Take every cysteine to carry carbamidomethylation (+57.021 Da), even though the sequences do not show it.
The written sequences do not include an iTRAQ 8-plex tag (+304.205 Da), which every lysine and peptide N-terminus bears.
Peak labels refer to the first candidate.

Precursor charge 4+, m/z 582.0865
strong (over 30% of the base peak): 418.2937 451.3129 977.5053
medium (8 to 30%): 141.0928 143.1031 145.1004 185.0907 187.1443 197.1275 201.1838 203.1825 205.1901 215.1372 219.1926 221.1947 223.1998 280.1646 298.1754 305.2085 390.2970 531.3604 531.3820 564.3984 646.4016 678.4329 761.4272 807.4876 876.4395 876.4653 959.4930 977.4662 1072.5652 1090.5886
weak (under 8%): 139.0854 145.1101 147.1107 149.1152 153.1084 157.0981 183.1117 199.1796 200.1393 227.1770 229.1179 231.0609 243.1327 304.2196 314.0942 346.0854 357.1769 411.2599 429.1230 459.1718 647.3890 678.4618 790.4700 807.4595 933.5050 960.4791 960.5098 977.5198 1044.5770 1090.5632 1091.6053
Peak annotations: 451.3129 is y1 | 564.3984 is y2 | 678.4329 is y3 | 807.4876 is y4 | 418.2937 is b1 | 531.3820 is b2 | 646.4016 is b3 | 761.4272 is b4 | 876.4653 is b5 | 977.5053 is b6 | 1090.5886 is b7 | 790.4700 is y4-17 | 959.4930 is b6-18 | 1072.5652 is b7-18 | 390.2970 is a1 | 187.1443 is int(TI-28) | 197.1275 is int(TI-18) | 215.1372 is int(TI) | 229.1179 is int(LD) | 231.0609 is int(DD) | 243.1327 is int(LE) | 346.0854 is int(DDD) | 357.1769 is int(LEN) | 459.1718 is int(LDDD) | 305.2085 is whole tag
ID: ILDDDTIITTLENLK
Probability correct: 0.99
Other possibilities: -
Modifications: only the fixed ones
Formula: C89[13C]14H177N23[15N]2O34
Theoretical neutral mass: 2324.3300 Da
Precursor mass error: -5.6 ppm
Explained intensity: 61%
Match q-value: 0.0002
Species: Felis catus
Neutral mass: 2324.317 Da
Residues whose order the peaks leave open: I8-L11

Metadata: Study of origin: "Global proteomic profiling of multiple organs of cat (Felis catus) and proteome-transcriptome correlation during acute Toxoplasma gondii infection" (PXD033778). The biological material was derived from Felis catus. Experimental condition: time: 7 days post-infection. The digest was prepared with trypsin. The instrument was TripleTOF 5600.